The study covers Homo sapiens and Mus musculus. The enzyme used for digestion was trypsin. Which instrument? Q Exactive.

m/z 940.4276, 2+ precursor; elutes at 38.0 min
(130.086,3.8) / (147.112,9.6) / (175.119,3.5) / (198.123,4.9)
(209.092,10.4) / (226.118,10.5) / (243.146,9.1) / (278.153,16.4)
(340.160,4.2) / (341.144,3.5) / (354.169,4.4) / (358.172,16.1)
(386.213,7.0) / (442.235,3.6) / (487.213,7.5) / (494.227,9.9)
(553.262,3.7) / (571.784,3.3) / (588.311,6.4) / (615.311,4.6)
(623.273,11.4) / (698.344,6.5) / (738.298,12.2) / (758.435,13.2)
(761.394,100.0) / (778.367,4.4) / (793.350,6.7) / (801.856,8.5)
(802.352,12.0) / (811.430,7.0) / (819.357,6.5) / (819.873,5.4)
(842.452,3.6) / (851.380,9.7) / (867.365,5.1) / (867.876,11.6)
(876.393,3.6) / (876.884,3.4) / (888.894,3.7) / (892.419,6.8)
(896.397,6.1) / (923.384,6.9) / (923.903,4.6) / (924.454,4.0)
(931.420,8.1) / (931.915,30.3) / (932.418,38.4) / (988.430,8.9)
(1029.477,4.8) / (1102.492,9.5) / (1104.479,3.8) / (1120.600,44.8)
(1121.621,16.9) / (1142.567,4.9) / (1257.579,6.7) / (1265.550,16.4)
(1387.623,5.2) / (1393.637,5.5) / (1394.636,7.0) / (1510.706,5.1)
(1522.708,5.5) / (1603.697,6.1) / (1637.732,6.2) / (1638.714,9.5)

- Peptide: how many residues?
  Peptide length = 15 residues.

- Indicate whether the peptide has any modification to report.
  No.

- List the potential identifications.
  1. NKDEKYNHIDESEMK, almost certain, 99%

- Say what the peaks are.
  * 130.086 = y1-17
* 147.112 = y1
* 226.118 = b2-17
* 243.146 = b2
* 278.153 = y2
* 340.160 = b3-18
* 341.144 = b3-17
* 358.172 = b3
* 487.213 = b4
* 494.227 = y4
* 571.784 = b9^2
* 615.311 = b5
* 623.273 = y5
* 738.298 = y6
* 778.367 = b6
* 793.350 = b13-17^2
* 801.856 = b13^2
* 802.352 = b13^2+i
* 819.357 = y13^2
* 851.380 = y7
* 867.365 = b14^2
* 892.419 = b7
* 931.420 = precursor-18^2
* 931.915 = precursor-17^2
* 932.418 = precursor-17^2+i
* 988.430 = y8
* 1029.477 = b8
* 1102.492 = y9
* 1142.567 = b9
* 1257.579 = b10
* 1265.550 = y10
* 1393.637 = y11
* 1394.636 = y11+i
* 1522.708 = y12
* 1637.732 = y13

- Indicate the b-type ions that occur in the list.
  b2, b3, b4, b5, b6, b7, b8, b9, b10, b13 and b14.

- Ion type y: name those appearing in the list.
  y1, y2, y4, y5, y6, y7, y8, y9, y10, y11, y12 and y13.

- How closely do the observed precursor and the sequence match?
  A theoretical m/z of 940.4282 puts the error at -0.6 ppm.

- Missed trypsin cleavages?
  2, after K2 and K5.